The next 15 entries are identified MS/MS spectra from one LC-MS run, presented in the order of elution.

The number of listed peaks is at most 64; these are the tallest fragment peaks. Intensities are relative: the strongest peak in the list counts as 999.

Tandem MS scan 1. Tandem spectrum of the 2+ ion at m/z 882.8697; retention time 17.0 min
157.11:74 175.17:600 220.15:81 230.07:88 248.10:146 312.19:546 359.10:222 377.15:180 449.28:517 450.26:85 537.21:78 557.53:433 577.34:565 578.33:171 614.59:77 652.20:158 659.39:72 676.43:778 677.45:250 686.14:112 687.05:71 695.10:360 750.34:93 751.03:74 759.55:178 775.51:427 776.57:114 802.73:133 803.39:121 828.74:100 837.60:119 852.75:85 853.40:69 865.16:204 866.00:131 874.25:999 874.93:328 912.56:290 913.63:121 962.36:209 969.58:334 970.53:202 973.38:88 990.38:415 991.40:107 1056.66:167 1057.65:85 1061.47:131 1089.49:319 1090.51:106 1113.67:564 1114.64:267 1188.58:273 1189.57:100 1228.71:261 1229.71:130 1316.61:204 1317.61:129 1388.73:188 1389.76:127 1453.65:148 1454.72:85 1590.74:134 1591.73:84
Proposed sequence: C[Carbamidomethyl]SEC[Carbamidomethyl]DGSGHVVQHHR
Estimated confidence: near certain
Close rivals: -
PTMs: carbamidomethylation on C1 and carbamidomethylation on C4 | Calculated monoisotopic mass: 1763.7216 Da | Share of listed intensity explained: 88% | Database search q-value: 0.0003 | Species: Trypanosoma brucei | Observed mass: 1763.725 Da
Peak assignments:
175.17,y(1)
312.19,y(2)
449.28,y(3)
577.34,y(4)
676.43,y(5)
775.51,y(6)
912.56,y(7)
969.58,y(8)
1056.66,y(9)
1113.67,y(10)
557.53,y(10)++
1228.71,y(11)
1388.73,y(12)
695.10,y(12)++
759.55,y(13)++
248.10,b(2)
377.15,b(3)
537.21,b(4)
652.20,b(5)
853.40,b(8)
990.38,b(9)
1089.49,b(10)
1188.58,b(11)
1316.61,b(12)
1453.65,b(13)
1590.74,b(14)
157.11,y(1)-H2O
659.39,y(5)-NH3
230.07,b(2)-H2O
359.10,b(3)-H2O
220.15,a(2)
962.36,a(9)
1061.47,a(10)
874.25,prec-H2O++
450.26,y(3) M+1
578.33,y(4) M+1
677.45,y(5) M+1
776.57,y(6) M+1
913.63,y(7) M+1
970.53,y(8) M+1
991.40,b(9) M+1
1057.65,y(9) M+1
1090.51,b(10) M+1
1114.64,y(10) M+1
1189.57,b(11) M+1
1229.71,y(11) M+1
1317.61,b(12) M+1
1389.76,y(12) M+1
1454.72,b(13) M+1
1591.73,b(14) M+1

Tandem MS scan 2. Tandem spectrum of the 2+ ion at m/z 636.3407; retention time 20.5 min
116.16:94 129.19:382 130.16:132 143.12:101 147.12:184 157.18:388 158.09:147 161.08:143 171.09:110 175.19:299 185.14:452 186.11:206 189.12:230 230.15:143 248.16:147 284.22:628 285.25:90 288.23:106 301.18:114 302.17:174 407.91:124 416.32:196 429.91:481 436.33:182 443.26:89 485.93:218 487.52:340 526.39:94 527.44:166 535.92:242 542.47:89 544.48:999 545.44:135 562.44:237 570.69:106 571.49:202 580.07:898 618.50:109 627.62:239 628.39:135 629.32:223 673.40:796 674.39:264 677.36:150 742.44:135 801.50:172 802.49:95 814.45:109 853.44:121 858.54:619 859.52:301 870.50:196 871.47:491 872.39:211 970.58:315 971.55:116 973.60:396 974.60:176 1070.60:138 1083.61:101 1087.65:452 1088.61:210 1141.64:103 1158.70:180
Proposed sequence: IANDGKEQQLR
Estimated confidence: near certain
Close rivals: -
PTMs: none | Calculated monoisotopic mass: 1270.6630 Da | Share of listed intensity explained: 54% | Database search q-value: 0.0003 | Species: Trypanosoma brucei | Observed mass: 1270.667 Da
Peak assignments:
175.19,y(1)
288.23,y(2)
416.32,y(3)
673.40,y(5)
801.50,y(6)
858.54,y(7)
429.91,y(7)++
973.60,y(8)
487.52,y(8)++
1087.65,y(9)
1158.70,y(10)
580.07,y(10)++
185.14,b(2)
526.39,y(4)-H2O
1070.60,y(9)-NH3
1141.64,y(10)-NH3
443.26,a(5)
157.18,a(2) or y(1)-H2O
544.48,y(4) or y(9)++
627.62,prec-H2O++
674.39,y(5) M+1
802.49,y(6) M+1
859.52,y(7) M+1
974.60,y(8) M+1
1088.61,y(9) M+1

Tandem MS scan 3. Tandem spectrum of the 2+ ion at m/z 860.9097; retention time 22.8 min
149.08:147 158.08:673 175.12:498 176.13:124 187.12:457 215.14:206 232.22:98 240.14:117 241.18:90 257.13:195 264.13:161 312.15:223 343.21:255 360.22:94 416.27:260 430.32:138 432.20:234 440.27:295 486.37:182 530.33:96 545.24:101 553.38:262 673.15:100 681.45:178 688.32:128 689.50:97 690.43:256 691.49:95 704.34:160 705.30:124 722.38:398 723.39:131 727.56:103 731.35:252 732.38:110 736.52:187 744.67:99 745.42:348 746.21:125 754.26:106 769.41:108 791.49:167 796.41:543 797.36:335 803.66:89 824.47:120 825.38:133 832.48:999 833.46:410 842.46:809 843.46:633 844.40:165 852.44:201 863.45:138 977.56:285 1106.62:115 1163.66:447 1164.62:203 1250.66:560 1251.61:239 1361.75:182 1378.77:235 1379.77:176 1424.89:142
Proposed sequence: DVQQSGEDATHLQHR
Estimated confidence: near certain
Close rivals: -
PTMs: none | Calculated monoisotopic mass: 1719.7925 Da | Share of listed intensity explained: 34% | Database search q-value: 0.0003 | Species: Trypanosoma brucei | Observed mass: 1719.805 Da
Peak assignments:
175.12,y(1)
312.15,y(2)
440.27,y(3)
553.38,y(4)
690.43,y(5)
791.49,y(6)
977.56,y(8)
1106.62,y(9)
1163.66,y(10)
1250.66,y(11)
1378.77,y(12)
803.66,y(14)++
215.14,b(2)
343.21,b(3)
187.12,a(2)
530.33,a(5)
691.49,y(5) M+1
1164.62,y(10) M+1
1251.61,y(11) M+1
1379.77,y(12) M+1

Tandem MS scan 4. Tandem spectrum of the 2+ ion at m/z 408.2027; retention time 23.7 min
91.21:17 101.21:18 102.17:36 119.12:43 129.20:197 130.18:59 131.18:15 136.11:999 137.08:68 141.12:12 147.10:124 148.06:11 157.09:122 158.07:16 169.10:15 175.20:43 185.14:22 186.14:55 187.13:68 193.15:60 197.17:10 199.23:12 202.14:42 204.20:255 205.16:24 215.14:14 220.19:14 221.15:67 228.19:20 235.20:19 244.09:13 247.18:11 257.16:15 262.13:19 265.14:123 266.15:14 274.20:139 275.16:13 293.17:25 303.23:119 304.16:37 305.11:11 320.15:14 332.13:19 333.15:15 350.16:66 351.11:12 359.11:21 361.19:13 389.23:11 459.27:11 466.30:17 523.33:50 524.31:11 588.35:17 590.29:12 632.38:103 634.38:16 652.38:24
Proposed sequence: YEGYVGK
Estimated confidence: near certain
Close rivals: -
PTMs: none | Calculated monoisotopic mass: 814.3861 Da | Share of listed intensity explained: 33% | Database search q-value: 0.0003 | Species: Trypanosoma brucei | Observed mass: 814.391 Da
Peak assignments:
147.10,y(1)
204.20,y(2)
303.23,y(3)
523.33,y(5)
652.38,y(6)
293.17,b(2)
350.16,b(3)
129.20,y(1)-H2O
186.14,y(2)-H2O
187.13,y(2)-NH3
265.14,a(2)
351.11,b(3) M+1
524.31,y(5) M+1

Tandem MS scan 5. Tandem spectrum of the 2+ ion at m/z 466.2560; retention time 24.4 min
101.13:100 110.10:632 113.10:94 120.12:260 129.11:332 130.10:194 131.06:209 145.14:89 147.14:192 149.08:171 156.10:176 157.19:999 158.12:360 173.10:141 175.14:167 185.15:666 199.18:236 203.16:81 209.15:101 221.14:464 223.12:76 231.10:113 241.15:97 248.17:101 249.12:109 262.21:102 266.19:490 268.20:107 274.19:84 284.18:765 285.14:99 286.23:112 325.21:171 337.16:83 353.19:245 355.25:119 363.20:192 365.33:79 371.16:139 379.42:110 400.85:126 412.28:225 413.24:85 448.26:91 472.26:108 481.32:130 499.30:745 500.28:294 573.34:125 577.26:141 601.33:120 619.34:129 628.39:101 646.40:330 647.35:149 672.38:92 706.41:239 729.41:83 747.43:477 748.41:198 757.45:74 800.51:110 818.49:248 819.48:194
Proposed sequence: LATFSGAHK
Estimated confidence: near certain
Close rivals: -
PTMs: none | Calculated monoisotopic mass: 930.4923 Da | Share of listed intensity explained: 59% | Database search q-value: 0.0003 | Species: Trypanosoma brucei | Observed mass: 930.497 Da
Peak assignments:
147.14,y(1)
284.18,y(2)
355.25,y(3)
412.28,y(4)
499.30,y(5)
646.40,y(6)
747.43,y(7)
818.49,y(8)
185.15,b(2)
286.23,b(3)
577.26,b(6)
129.11,y(1)-H2O
266.19,y(2)-H2O
481.32,y(5)-H2O
628.39,y(6)-H2O
729.41,y(7)-H2O
365.33,y(7)-H2O++
268.20,b(3)-H2O
157.19,a(2)
757.45,a(8)
110.10,immonium H
120.12,immonium F
413.24,y(4) M+1
500.28,y(5) M+1
647.35,y(6) M+1
748.41,y(7) M+1

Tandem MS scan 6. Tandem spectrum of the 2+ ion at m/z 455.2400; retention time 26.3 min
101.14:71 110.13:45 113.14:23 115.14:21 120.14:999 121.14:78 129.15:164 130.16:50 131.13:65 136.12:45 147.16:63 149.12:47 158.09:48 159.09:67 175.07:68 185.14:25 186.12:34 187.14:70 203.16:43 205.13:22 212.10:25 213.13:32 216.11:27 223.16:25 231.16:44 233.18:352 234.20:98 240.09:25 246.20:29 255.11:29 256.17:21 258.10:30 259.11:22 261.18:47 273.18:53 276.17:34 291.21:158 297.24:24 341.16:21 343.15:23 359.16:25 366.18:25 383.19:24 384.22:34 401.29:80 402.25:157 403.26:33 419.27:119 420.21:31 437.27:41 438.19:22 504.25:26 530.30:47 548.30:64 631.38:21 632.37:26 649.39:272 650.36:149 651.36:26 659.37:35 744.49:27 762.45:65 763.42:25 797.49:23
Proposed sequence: FLTEQGSK
Estimated confidence: near certain
Close rivals: -
PTMs: none | Calculated monoisotopic mass: 908.4603 Da | Share of listed intensity explained: 46% | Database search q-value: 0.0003 | Species: Trypanosoma brucei | Observed mass: 908.465 Da
Peak assignments:
147.16,y(1)
234.20,y(2)
291.21,y(3)
419.27,y(4)
548.30,y(5)
649.39,y(6)
762.45,y(7)
261.18,b(2)
763.42,b(7)
129.15,y(1)-H2O
273.18,y(3)-H2O
401.29,y(4)-H2O
402.25,y(4)-NH3
530.30,y(5)-H2O
631.38,y(6)-H2O
632.37,y(6)-NH3
744.49,y(7)-H2O
659.37,b(6)-NH3
233.18,a(2)
403.26,y(4)-NH3 M+1
420.21,y(4) M+1
650.36,y(6) M+1

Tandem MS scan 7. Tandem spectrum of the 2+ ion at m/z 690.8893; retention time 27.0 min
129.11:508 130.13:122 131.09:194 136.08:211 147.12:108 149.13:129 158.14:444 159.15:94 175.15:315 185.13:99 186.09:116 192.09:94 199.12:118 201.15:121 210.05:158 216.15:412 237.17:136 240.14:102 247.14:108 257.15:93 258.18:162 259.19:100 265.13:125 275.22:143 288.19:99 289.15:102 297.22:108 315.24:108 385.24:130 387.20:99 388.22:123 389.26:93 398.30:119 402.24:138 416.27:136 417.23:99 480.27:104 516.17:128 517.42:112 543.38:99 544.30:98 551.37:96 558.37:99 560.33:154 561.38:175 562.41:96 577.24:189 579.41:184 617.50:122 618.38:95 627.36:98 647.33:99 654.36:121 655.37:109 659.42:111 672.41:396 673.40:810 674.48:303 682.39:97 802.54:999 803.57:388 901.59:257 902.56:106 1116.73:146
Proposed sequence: YTSKVPFRPTGK
Estimated confidence: near certain
Close rivals: -
PTMs: none | Calculated monoisotopic mass: 1379.7561 Da | Share of listed intensity explained: 35% | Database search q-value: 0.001 | Species: Trypanosoma brucei | Observed mass: 1379.764 Da
Peak assignments:
147.12,y(1)
402.24,y(4)
558.37,y(5)
802.54,y(7)
901.59,y(8)
1116.73,y(10)
265.13,b(2)
480.27,b(4)
579.41,b(5)
129.11,y(1)-H2O
288.19,y(3)-NH3
385.24,y(4)-NH3
247.14,b(2)-H2O
561.38,b(5)-H2O
659.42,b(6)-NH3
237.17,a(2)
551.37,a(5)
803.57,y(7) M+1
902.56,y(8) M+1

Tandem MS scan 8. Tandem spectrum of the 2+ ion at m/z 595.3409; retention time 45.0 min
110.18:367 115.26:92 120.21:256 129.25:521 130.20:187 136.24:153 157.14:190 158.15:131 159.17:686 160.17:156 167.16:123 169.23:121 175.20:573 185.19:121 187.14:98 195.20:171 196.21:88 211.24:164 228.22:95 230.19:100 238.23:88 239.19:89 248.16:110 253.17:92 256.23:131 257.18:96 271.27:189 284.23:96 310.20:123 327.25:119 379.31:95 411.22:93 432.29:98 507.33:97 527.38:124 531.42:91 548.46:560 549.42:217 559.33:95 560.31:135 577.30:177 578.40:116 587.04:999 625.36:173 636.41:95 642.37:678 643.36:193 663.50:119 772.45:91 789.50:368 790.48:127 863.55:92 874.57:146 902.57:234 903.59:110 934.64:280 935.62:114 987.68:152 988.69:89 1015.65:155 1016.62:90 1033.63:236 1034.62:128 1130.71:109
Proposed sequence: RVAAEDFILR
Estimated confidence: near certain
Close rivals: -
PTMs: none | Calculated monoisotopic mass: 1188.6615 Da | Share of listed intensity explained: 56% | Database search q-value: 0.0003 | Species: Trypanosoma brucei | Observed mass: 1188.667 Da
Peak assignments:
175.20,y(1)
548.46,y(4)
663.50,y(5)
863.55,y(7)
432.29,y(7)++
934.64,y(8)
1033.63,y(9)
256.23,b(2)
327.25,b(3)
527.38,b(5)
642.37,b(6)
789.50,b(7)
902.57,b(8)
1015.65,b(9)
157.14,y(1)-H2O
271.27,y(2)-NH3
531.42,y(4)-NH3
238.23,b(2)-H2O
239.19,b(2)-NH3
310.20,b(3)-NH3
625.36,b(6)-NH3
772.45,b(7)-NH3
129.25,a(1)
228.22,a(2)
874.57,a(8)
987.68,a(9)
120.21,immonium F
549.42,y(4) M+1
643.36,b(6) M+1
790.48,b(7) M+1
903.59,b(8) M+1
935.62,y(8) M+1
1034.62,y(9) M+1

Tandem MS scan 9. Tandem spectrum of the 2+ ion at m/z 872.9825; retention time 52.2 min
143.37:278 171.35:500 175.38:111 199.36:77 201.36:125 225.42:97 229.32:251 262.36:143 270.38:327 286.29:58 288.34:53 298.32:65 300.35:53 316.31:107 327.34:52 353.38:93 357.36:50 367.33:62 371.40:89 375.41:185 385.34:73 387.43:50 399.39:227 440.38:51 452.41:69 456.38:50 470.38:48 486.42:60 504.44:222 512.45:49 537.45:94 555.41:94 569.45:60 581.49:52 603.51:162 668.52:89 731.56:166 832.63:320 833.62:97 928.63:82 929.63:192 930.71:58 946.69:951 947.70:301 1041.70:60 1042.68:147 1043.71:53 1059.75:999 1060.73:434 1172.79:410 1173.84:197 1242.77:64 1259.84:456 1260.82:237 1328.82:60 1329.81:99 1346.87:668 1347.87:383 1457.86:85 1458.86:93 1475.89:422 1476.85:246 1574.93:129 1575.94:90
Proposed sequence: AVVESSLLNTQVELSR
Estimated confidence: near certain
Close rivals: -
PTMs: none | Calculated monoisotopic mass: 1743.9367 Da | Share of listed intensity explained: 85% | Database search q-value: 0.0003 | Species: Trypanosoma brucei | Observed mass: 1743.950 Da
Peak assignments:
175.38,y(1)
262.36,y(2)
375.41,y(3)
504.44,y(4)
603.51,y(5)
731.56,y(6)
832.63,y(7)
946.69,y(8)
1059.75,y(9)
1172.79,y(10)
1259.84,y(11)
1346.87,y(12)
1475.89,y(13)
1574.93,y(14)
171.35,b(2)
270.38,b(3)
399.39,b(4)
357.36,y(3)-H2O
928.63,y(8)-H2O
929.63,y(8)-NH3
1041.70,y(9)-H2O
1042.68,y(9)-NH3
1242.77,y(11)-NH3
1328.82,y(12)-H2O
1329.81,y(12)-NH3
1457.86,y(13)-H2O
1458.86,y(13)-NH3
555.41,b(6)-H2O
668.52,b(7)-H2O
143.37,a(2)
371.40,a(4)
833.62,y(7) M+1
930.71,y(8)-NH3 M+1
947.70,y(8) M+1
1043.71,y(9)-NH3 M+1
1060.73,y(9) M+1
1173.84,y(10) M+1
1260.82,y(11) M+1
1347.87,y(12) M+1
1476.85,y(13) M+1
1575.94,y(14) M+1

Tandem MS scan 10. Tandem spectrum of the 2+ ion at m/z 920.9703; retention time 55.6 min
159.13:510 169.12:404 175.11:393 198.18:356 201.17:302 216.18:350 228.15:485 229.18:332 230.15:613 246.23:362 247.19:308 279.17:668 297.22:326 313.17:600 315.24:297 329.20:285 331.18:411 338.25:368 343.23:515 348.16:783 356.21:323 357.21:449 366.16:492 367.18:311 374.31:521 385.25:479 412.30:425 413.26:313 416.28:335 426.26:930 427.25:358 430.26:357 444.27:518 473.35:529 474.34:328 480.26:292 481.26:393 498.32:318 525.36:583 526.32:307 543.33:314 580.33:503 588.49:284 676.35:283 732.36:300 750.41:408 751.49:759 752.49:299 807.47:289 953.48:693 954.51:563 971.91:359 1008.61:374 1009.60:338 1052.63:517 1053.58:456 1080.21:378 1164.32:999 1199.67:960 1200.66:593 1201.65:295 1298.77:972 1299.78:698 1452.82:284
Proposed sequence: LDNTVVFVSDYDVQVK
Estimated confidence: near certain
Close rivals: -
PTMs: none | Calculated monoisotopic mass: 1839.9254 Da | Share of listed intensity explained: 38% | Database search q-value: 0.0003 | Species: Trypanosoma brucei | Observed mass: 1839.926 Da
Peak assignments:
246.23,y(2)
374.31,y(3)
473.35,y(4)
588.49,y(5)
751.49,y(6)
953.48,y(8)
1052.63,y(9)
1199.67,y(10)
1298.77,y(11)
343.23,b(3)
444.27,b(4)
543.33,b(5)
426.26,b(4)-H2O
525.36,b(5)-H2O
201.17,a(2)
315.24,a(3)
427.25,b(4)-H2O M+1
752.49,y(6) M+1
1200.66,y(10) M+1
1299.78,y(11) M+1

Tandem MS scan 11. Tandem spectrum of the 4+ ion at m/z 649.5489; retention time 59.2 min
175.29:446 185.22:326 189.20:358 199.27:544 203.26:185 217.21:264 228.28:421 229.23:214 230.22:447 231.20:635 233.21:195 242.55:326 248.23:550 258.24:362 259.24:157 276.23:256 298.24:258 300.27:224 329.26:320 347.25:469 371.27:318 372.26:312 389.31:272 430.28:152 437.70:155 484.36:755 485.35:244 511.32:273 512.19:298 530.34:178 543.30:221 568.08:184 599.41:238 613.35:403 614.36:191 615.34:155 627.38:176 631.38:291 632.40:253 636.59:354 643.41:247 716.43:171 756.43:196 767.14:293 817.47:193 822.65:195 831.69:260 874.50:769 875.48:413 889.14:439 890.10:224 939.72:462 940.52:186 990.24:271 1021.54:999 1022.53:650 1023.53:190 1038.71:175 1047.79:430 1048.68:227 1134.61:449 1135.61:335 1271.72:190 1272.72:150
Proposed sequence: QFLIDTTDETC[Carbamidomethyl]HLFGGFEHGDR
Estimated confidence: near certain
Close rivals: -
PTMs: carbamidomethylation on C11 | Calculated monoisotopic mass: 2594.1496 Da | Share of listed intensity explained: 59% | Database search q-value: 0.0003 | Species: Trypanosoma brucei | Observed mass: 2594.166 Da
Peak assignments:
175.29,y(1)
347.25,y(3)
484.36,y(4)
613.35,y(5)
817.47,y(7)
874.50,y(8)
437.70,y(8)++
1021.54,y(9)
511.32,y(9)++
1134.61,y(10)
568.08,y(10)++
1271.72,y(11)
636.59,y(11)++
716.43,y(12)++
767.14,y(13)++
831.69,y(14)++
889.14,y(15)++
939.72,y(16)++
990.24,y(17)++
1047.79,y(18)++
276.23,b(2)
389.31,b(3)
822.65,y(14)-H2O++
1038.71,y(18)-H2O++
258.24,b(2)-H2O
371.27,b(3)-H2O
599.41,b(5)-H2O
248.23,a(2)
614.36,y(5) M+1
875.48,y(8) M+1
1022.53,y(9) M+1
1135.61,y(10) M+1
1272.72,y(11) M+1

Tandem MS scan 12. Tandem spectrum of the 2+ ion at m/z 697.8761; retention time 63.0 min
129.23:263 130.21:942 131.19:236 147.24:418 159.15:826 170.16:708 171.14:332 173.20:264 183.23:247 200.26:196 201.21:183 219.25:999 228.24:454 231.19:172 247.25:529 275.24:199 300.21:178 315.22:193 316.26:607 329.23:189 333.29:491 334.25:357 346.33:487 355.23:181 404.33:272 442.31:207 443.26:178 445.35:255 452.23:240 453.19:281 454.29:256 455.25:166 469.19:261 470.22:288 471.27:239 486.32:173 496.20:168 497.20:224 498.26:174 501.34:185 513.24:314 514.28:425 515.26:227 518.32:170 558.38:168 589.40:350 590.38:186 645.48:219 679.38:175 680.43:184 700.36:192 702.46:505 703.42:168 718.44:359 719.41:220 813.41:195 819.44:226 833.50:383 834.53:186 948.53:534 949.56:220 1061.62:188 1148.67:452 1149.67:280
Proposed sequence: VFSLDMGSLVAGAK
Estimated confidence: near certain
Close rivals: -
PTMs: none | Calculated monoisotopic mass: 1393.7275 Da | Share of listed intensity explained: 38% | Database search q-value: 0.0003 | Species: Trypanosoma brucei | Observed mass: 1393.738 Da
Peak assignments:
147.24,y(1)
275.24,y(3)
346.33,y(4)
445.35,y(5)
558.38,y(6)
645.48,y(7)
702.46,y(8)
833.50,y(9)
948.53,y(10)
1061.62,y(11)
1148.67,y(12)
247.25,b(2)
200.26,y(2)-H2O
329.23,y(4)-NH3
316.26,b(3)-H2O
819.44,b(8)-H2O
219.25,a(2)
703.42,y(8) M+1
834.53,y(9) M+1
949.56,y(10) M+1
1149.67,y(12) M+1

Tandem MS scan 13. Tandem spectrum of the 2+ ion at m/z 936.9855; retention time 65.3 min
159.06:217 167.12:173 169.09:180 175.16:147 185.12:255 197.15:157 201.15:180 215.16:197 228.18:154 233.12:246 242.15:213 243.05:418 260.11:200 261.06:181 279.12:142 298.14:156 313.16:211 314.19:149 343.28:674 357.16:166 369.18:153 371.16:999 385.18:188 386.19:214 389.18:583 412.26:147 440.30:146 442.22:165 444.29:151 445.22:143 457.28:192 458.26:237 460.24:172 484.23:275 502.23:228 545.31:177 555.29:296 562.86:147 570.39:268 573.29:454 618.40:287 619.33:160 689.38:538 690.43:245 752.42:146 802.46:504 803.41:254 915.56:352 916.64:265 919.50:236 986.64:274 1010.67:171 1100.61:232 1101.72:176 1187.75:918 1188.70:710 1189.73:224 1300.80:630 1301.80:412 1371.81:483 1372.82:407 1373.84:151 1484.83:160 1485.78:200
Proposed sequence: EMQLAISNALLAC[Carbamidomethyl]DPVK
Estimated confidence: near certain
Close rivals: -
PTMs: carbamidomethylation on C13 | Calculated monoisotopic mass: 1871.9485 Da | Share of listed intensity explained: 66% | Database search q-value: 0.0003 | Species: Trypanosoma brucei | Observed mass: 1871.956 Da
Peak assignments:
343.28,y(3)
458.26,y(4)
618.40,y(5)
689.38,y(6)
802.46,y(7)
915.56,y(8)
986.64,y(9)
1100.61,y(10)
1187.75,y(11)
1300.80,y(12)
1371.81,y(13)
1484.83,y(14)
389.18,b(3)
502.23,b(4)
573.29,b(5)
228.18,y(2)-H2O
440.30,y(4)-H2O
243.05,b(2)-H2O
371.16,b(3)-H2O
484.23,b(4)-H2O
555.29,b(5)-H2O
233.12,a(2)
545.31,a(5)
690.43,y(6) M+1
803.41,y(7) M+1
916.64,y(8) M+1
1101.72,y(10) M+1
1188.70,y(11) M+1
1301.80,y(12) M+1
1372.82,y(13) M+1

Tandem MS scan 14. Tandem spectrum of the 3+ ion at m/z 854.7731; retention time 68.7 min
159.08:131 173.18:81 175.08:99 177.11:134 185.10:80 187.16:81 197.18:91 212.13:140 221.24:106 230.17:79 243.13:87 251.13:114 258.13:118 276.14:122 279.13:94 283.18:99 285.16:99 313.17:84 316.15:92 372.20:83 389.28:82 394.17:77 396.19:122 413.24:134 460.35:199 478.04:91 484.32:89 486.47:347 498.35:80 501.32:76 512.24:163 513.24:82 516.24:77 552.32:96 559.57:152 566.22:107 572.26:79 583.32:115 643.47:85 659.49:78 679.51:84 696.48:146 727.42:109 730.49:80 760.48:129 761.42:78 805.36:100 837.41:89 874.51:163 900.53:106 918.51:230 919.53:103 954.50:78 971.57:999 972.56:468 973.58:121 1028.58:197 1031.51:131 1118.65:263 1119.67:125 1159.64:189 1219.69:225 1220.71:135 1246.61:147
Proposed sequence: AASTSEEELIAGALTFPNSNVAIEK
Estimated confidence: near certain
Close rivals: -
PTMs: none | Calculated monoisotopic mass: 2561.2861 Da | Share of listed intensity explained: 53% | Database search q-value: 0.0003 | Species: Trypanosoma brucei | Observed mass: 2561.297 Da
Peak assignments:
276.14,y(2)
389.28,y(3)
460.35,y(4)
760.48,y(7)
874.51,y(8)
971.57,y(9)
486.47,y(9)++
1118.65,y(10)
1219.69,y(11)
230.17,b(3)
805.36,b(8)
918.51,b(9)
1031.51,b(10)
516.24,b(10)++
1159.64,b(12)
954.50,y(9)-NH3
212.13,b(3)-H2O
313.17,b(4)-H2O
900.53,b(9)-H2O
761.42,y(7) M+1
919.53,b(9) M+1
972.56,y(9) M+1
1119.67,y(10) M+1
1220.71,y(11) M+1

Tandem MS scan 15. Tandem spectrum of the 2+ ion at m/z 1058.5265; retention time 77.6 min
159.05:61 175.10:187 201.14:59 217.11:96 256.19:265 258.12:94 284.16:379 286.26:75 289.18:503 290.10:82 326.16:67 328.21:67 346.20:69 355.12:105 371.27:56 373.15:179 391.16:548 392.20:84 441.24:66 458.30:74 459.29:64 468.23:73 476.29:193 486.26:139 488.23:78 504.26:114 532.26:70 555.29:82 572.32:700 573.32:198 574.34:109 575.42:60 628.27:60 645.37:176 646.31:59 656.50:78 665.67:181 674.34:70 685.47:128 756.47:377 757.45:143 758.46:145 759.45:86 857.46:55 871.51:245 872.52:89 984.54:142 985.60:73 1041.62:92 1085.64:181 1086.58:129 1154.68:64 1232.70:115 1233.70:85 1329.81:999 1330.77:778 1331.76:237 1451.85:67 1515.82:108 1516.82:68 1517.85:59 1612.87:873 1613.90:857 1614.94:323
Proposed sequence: SSTDIPWPFTLDAIPADGGR
Estimated confidence: near certain
Close rivals: -
PTMs: none | Calculated monoisotopic mass: 2115.0273 Da | Share of listed intensity explained: 72% | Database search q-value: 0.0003 | Species: Trypanosoma brucei | Observed mass: 2115.038 Da
Peak assignments:
289.18,y(3)
572.32,y(6)
685.47,y(7)
756.47,y(8)
871.51,y(9)
984.54,y(10)
1085.64,y(11)
1232.70,y(12)
1329.81,y(13)
665.67,y(13)++
1515.82,y(14)
758.46,y(14)++
1612.87,y(15)
391.16,b(4)
504.26,b(5)
458.30,y(5)-NH3
555.29,y(6)-NH3
656.50,y(13)-H2O++
258.12,b(3)-H2O
373.15,b(4)-H2O
486.26,b(5)-H2O
476.29,a(5)
175.10,b(2) or y(1)
159.05,immonium W
392.20,b(4) M+1
757.45,y(8) M+1
872.52,y(9) M+1
985.60,y(10) M+1
1086.58,y(11) M+1
1233.70,y(12) M+1
1330.77,y(13) M+1
1613.90,y(15) M+1

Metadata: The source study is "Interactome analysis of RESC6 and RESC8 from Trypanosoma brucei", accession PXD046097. Organism of origin: Trypanosoma brucei. Conditions of this sample: strain: procyclic form 29-13; material: mitochondrial extract; extract: streptavidin pulldown of biotinylated proteins; genotype: RESC6-TurboID, RESC14 RNAi. Protease for the digest: trypsin. Fragmentation by HCD; spectra measured on Orbitrap Fusion Lumos. Fragment m/z values are accurate only to about 0.5.